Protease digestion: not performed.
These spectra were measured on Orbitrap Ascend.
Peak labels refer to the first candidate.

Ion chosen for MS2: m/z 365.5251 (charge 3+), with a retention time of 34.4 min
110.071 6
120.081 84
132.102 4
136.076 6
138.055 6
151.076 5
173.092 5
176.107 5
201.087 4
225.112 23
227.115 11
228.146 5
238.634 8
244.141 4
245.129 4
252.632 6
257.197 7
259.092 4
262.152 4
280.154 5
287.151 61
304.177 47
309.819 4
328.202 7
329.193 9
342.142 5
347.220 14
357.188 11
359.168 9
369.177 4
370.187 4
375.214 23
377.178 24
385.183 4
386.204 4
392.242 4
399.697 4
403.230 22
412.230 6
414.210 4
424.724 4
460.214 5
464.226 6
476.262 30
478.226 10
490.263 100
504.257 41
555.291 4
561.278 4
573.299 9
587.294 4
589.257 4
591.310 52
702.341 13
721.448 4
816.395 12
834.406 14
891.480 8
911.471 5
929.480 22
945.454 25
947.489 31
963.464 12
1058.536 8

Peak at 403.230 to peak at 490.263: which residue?
Taking the difference yields 87.033, in agreement with serine (S), residue mass 87.032.

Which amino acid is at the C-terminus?
The residue is leucine or isoleucine (L/I).

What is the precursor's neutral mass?
From (m/z − 1.00728) × 3 we get 1093.553 Da.

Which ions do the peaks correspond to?
  132.102 y1 +L
  403.230 y3 +RD
  490.263 y4 +S
  591.310 y5 +T
  947.489 y8 +RAE
  304.177 b2 +FR
  375.214 b3 +A
  504.257 b4 +E
  252.632 b4 2+
  424.724 b7 2+ +TSR
  963.464 b8 +D
  386.204 y3-NH3
  573.299 y5-H2O
  702.341 y6-H2O
  929.480 y8-H2O
  287.151 b2-NH3
  587.294 b5-H2O
  945.454 b8-H2O
  347.220 a3
  476.262 a4
  173.092 int. AE-CO
  201.087 int. AE
  228.146 int. RA
  244.141 int. SR
  357.188 int. RAE
  359.168 int. SRD
  460.214 int. TSRD
  120.081 imm(F)

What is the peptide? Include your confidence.
1. FRAETSRDL, almost certain